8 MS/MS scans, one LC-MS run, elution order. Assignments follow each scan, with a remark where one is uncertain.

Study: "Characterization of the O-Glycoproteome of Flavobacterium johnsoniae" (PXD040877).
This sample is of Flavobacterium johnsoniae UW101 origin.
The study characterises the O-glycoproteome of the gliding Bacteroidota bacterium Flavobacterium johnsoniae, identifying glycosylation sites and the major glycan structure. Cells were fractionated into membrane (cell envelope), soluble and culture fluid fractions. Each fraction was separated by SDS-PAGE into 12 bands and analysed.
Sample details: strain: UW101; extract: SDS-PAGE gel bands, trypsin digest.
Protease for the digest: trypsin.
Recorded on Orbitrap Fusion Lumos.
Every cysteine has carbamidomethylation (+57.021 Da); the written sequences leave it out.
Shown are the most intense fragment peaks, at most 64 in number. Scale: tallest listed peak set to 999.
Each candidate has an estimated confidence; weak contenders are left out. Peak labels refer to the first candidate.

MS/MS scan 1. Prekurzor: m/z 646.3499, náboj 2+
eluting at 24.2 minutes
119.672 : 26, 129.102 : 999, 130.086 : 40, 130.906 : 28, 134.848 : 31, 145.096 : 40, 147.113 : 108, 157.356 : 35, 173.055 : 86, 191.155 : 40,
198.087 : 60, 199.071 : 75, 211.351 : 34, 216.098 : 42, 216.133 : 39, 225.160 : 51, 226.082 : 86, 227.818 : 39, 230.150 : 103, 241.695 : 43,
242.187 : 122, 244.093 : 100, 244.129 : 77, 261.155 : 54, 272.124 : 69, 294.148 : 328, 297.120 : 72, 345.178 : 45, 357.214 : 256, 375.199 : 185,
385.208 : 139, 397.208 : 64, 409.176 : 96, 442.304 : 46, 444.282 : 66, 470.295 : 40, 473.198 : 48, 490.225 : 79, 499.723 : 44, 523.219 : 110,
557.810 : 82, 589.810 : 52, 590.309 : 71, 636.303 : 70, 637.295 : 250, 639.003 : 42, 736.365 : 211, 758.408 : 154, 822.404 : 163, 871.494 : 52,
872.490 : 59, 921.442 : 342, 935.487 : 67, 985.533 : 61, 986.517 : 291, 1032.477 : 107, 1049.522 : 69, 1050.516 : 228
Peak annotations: 147.113 -> y1, 294.148 -> y2, 409.176 -> y3, 523.219 -> y4, 636.303 -> y5, 822.404 -> y7, 935.487 -> y8, 1050.516 -> y9, 589.810 -> y10 2+, 242.187 -> b2, 357.214 -> b3, 470.295 -> b4, 129.102 -> y1-H2O, 130.086 -> y1-NH3, 230.150 -> y2-CH4SO, 345.178 -> y3-CH4SO, 758.408 -> y7-CH4SO, 871.494 -> y8-CH4SO, 986.517 -> y9-CH4SO, 557.810 -> y10-CH4SO 2+, 225.160 -> b2-NH3, 442.304 -> a4, 590.309 -> y10 2+ isotope
Peptide call: IKDISVINN(deam)M(ox)K
Confidence: almost certain, 98%

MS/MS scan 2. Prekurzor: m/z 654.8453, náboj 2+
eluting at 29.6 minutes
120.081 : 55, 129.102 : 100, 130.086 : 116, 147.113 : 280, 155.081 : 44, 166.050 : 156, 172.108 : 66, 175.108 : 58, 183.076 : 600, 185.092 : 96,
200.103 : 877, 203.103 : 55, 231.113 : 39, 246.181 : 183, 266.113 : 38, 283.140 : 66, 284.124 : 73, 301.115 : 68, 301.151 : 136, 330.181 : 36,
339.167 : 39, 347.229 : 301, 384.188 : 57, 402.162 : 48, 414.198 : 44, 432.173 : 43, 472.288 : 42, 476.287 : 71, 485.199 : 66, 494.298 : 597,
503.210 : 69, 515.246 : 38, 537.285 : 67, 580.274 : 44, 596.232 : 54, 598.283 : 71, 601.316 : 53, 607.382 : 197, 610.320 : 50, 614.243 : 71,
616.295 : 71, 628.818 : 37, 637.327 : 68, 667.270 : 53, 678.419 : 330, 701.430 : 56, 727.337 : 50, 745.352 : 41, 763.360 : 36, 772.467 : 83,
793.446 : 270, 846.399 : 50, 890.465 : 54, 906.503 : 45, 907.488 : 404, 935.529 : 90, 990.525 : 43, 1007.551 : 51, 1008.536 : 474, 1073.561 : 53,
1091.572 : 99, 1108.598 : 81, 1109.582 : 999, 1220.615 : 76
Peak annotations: 147.113 -> y1, 246.181 -> y2, 347.229 -> y3, 494.298 -> y4, 607.382 -> y5, 678.419 -> y6, 793.446 -> y7, 907.488 -> y8, 1008.536 -> y9, 1109.582 -> y10, 200.103 -> b2, 301.151 -> b3, 129.102 -> y1-H2O, 130.086 -> y1-NH3, 476.287 -> y4-H2O, 890.465 -> y8-NH3, 990.525 -> y9-H2O, 1091.572 -> y10-H2O, 1220.615 -> y11-NH3, 610.320 -> y11-H2O 2+, 183.076 -> b2-NH3, 283.140 -> b3-H2O, 284.124 -> b3-NH3, 384.188 -> b4-H2O, 614.243 -> b6-NH3, 172.108 -> a2, 175.108 -> internal-TT-CO, 185.092 -> internal-TT-H2O, 203.103 -> internal-TT, 301.115 -> internal-NN(deam)A, 402.162 -> internal-TNN(deam)A, 414.198 -> internal-NN(deam)AI, 432.173 -> internal-TTNN(deam), 120.081 -> imm F
Peptide call: AQTTNN(deam)AIFTVK
Confidence: almost certain, 99%

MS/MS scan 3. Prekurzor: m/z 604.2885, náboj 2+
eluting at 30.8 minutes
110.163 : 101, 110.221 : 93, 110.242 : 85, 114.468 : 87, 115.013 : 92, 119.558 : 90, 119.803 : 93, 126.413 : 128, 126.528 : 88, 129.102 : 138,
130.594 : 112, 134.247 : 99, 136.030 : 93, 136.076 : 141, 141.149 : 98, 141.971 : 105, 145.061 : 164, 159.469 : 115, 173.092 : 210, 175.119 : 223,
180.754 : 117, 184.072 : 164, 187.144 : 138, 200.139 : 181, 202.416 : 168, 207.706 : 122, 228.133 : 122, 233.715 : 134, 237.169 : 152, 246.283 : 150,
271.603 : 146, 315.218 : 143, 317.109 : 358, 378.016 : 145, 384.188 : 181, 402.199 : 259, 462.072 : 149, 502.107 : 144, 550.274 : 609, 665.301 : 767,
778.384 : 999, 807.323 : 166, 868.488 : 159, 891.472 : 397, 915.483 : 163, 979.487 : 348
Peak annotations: 175.119 -> y1, 550.274 -> y4, 665.301 -> y5, 778.384 -> y6, 891.472 -> y7, 145.061 -> b2, 317.109 -> b4, 184.072 -> b3-H2O
Peptide call: GSGDIIDGW(kyn)QR
Confidence: highly likely, 85%
Runners-up: something unlisted, less likely, 15%

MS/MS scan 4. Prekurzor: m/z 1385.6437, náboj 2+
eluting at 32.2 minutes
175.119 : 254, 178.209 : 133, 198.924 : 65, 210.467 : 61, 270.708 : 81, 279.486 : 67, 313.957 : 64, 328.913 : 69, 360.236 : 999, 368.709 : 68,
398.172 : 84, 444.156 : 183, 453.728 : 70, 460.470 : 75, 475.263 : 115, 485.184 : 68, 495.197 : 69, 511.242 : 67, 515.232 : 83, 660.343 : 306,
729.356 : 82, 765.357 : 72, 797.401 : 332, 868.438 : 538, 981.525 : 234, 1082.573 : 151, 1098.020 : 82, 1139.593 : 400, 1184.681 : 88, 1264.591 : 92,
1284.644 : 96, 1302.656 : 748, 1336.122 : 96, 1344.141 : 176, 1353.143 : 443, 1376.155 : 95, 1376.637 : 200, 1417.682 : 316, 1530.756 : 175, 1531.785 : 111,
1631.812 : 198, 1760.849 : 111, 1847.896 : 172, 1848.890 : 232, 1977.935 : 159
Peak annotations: 175.119 -> y1, 360.236 -> y3, 475.263 -> y4, 660.343 -> y6, 797.401 -> y7, 868.438 -> y8, 981.525 -> y9, 1082.573 -> y10, 1139.593 -> y11, 1302.656 -> y12, 1417.682 -> y13, 1530.756 -> y14, 1631.812 -> y15, 1760.849 -> y16, 1847.896 -> y17, 1098.020 -> y20 2+, 1284.644 -> y12-H2O, 729.356 -> b8-CH4SO, 1353.143 -> p-CH4SO 2+, 1376.637 -> p-NH3 2+, 1848.890 -> y17 isotope
Peptide call: IEGAGM(ox)AFESETIDYGTIAHNADGKR at M+1
Confidence: almost certain, 99%

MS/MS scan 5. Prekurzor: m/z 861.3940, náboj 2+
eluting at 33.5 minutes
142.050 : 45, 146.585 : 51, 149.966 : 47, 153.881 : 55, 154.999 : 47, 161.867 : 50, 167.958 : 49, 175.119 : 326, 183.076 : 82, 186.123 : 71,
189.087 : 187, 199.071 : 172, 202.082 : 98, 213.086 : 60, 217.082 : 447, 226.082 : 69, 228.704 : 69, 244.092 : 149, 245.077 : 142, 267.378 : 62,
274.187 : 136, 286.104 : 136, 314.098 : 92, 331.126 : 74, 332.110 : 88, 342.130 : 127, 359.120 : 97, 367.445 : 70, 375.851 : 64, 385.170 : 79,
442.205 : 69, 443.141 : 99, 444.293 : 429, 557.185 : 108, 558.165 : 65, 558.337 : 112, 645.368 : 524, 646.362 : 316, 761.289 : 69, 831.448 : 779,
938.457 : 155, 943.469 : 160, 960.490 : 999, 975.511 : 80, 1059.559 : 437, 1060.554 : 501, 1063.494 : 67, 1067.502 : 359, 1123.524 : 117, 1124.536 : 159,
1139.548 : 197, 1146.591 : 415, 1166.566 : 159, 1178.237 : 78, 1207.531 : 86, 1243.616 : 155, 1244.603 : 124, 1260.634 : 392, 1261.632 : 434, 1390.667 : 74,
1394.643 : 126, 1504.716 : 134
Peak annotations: 175.119 -> y1, 274.187 -> y2, 444.293 -> y4, 558.337 -> y5, 645.368 -> y6, 831.448 -> y7, 960.490 -> y8, 1059.559 -> y9, 1146.591 -> y10, 1260.634 -> y11, 1504.716 -> y13, 217.082 -> b2, 332.110 -> b3, 761.289 -> b7, 943.469 -> y8-NH3, 1243.616 -> y11-NH3, 199.071 -> b2-H2O, 314.098 -> b3-H2O, 443.141 -> b4-H2O, 557.185 -> b5-H2O, 558.165 -> b5-NH3, 189.087 -> a2, 202.082 -> internal-NS, 226.082 -> internal-EN-H2O, 244.092 -> internal-EN, 245.077 -> internal-EN(deam), 331.126 -> internal-ENS, 359.120 -> internal-N(deam)EN, 1060.554 -> y9 isotope, 1261.632 -> y11 isotope
Peptide call: SEN(deam)ENSVEWSNGIVR at M+1
Confidence: about even, 55%
Runners-up: SENEN(deam)SVEWSNGIVR at M+1, less likely, 35%

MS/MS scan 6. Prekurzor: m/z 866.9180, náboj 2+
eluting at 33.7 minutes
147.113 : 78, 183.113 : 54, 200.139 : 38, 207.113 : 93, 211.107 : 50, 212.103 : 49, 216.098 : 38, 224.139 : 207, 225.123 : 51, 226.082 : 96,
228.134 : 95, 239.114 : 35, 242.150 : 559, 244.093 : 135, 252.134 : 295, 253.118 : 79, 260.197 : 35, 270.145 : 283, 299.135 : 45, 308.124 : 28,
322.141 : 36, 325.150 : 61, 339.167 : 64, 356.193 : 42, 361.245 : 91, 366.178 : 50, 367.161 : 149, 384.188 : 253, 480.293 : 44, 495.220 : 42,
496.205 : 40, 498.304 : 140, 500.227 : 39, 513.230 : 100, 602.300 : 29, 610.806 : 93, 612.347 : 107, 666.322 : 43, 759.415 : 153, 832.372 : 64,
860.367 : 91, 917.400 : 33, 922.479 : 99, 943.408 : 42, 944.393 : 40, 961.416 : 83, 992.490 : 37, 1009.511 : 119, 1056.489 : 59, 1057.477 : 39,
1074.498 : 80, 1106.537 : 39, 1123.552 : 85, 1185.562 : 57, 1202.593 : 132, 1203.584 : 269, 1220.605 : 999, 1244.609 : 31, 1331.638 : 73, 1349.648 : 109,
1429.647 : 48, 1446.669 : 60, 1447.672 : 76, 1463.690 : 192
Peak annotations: 147.113 -> y1, 260.197 -> y2, 361.245 -> y3, 498.304 -> y4, 612.347 -> y5, 759.415 -> y6, 922.479 -> y7, 1009.511 -> y8, 1123.552 -> y9, 1220.605 -> y10, 610.806 -> y10 2+, 1349.648 -> y11, 1463.690 -> y12, 270.145 -> b2, 384.188 -> b3, 513.230 -> b4, 480.293 -> y4-H2O, 992.490 -> y8-NH3, 1106.537 -> y9-NH3, 1202.593 -> y10-H2O, 1203.584 -> y10-NH3, 1331.638 -> y11-H2O, 666.322 -> y11-H2O 2+, 1446.669 -> y12-NH3, 252.134 -> b2-H2O, 253.118 -> b2-NH3, 366.178 -> b3-H2O, 367.161 -> b3-NH3, 495.220 -> b4-H2O, 496.205 -> b4-NH3, 242.150 -> a2, 356.193 -> a3, 200.139 -> internal-LN-CO, 212.103 -> internal-PN, 216.098 -> internal-NE-CO, 226.082 -> internal-NE-H2O, 228.134 -> internal-LN, 239.114 -> internal-HT, 244.093 -> internal-NE, 299.135 -> internal-PNS, 500.227 -> internal-FNHT, 1447.672 -> y12-NH3 isotope
Peptide call: (ac)-NLNEPNSYFNHTLK
Confidence: less likely, 25%
Runners-up: something unlisted, more likely than not, 75%

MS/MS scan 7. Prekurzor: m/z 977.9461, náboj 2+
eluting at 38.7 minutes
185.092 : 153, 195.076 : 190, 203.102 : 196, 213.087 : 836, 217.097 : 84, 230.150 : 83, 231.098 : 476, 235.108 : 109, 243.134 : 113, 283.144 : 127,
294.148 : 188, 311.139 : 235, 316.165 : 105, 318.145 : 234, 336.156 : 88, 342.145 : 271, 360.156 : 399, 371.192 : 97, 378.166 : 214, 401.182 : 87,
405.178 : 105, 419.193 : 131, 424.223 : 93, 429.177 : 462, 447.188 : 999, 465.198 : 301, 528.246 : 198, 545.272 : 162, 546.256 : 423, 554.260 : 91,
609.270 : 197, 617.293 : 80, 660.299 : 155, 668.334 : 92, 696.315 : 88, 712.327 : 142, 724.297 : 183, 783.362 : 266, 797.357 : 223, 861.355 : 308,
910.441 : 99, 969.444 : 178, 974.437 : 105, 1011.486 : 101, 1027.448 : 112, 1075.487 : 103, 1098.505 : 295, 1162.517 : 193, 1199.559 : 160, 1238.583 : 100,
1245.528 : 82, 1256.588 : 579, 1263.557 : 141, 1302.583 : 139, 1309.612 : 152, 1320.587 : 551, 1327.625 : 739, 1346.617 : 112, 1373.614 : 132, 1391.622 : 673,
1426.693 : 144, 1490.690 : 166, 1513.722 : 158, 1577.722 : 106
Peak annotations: 294.148 -> y2, 609.270 -> y4, 724.297 -> y5, 861.355 -> y6, 974.437 -> y7, 1075.487 -> y8, 1162.517 -> y9, 1263.557 -> y10, 1320.587 -> y11, 1391.622 -> y12, 696.315 -> y12 2+, 1490.690 -> y13, 1577.722 -> y14, 231.098 -> b2, 378.166 -> b3, 465.198 -> b4, 1346.617 -> b13, 230.150 -> y2-CH4SO, 405.178 -> y3-H2O, 545.272 -> y4-CH4SO, 660.299 -> y5-CH4SO, 797.357 -> y6-CH4SO, 910.441 -> y7-CH4SO, 1011.486 -> y8-CH4SO, 1199.559 -> y10-CH4SO, 1256.588 -> y11-CH4SO, 1302.583 -> y11-H2O, 1327.625 -> y12-CH4SO, 1373.614 -> y12-H2O, 1426.693 -> y13-CH4SO, 1513.722 -> y14-CH4SO, 213.087 -> b2-H2O, 360.156 -> b3-H2O, 447.188 -> b4-H2O, 546.256 -> b5-H2O, 617.293 -> b6-H2O, 203.102 -> a2, 217.097 -> internal-FS-H2O, 235.108 -> internal-FS, 318.145 -> internal-TFS-H2O, 336.156 -> internal-TFS
Peptide call: (ac)-STFSVAGTSTLHDWEM(ox)K
Confidence: highly likely, 90%

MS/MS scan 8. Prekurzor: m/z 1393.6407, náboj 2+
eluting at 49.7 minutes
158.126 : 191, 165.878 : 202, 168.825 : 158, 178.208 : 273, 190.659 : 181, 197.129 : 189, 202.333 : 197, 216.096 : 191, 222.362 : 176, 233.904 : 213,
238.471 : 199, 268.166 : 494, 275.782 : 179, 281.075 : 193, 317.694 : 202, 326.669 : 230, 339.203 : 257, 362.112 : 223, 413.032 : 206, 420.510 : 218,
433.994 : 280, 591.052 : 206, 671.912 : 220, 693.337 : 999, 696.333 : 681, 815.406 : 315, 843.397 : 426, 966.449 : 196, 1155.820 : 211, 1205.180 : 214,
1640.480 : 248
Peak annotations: 197.129 -> b2, 268.166 -> b3, 339.203 -> b4, 696.333 -> b8, 843.397 -> b9, 815.406 -> a9
Peptide call: (+26)-LGAAGQGDFLAQADAAGMM(ox)WSWAAGYK
Confidence: less likely, 15%
Runners-up: (+26)-LGAAGQGDFLAQADAAGM(ox)MWSWAAGYK, less likely, 15%; (+26)-LGAAGQGDFLAQADAAGMMWSW(ox)AAGYK, less likely, 5%; (+26)-LGAAGQGDFLAQADAAGMMW(ox)SWAAGYK, less likely, 5%; something unlisted, about even, 60%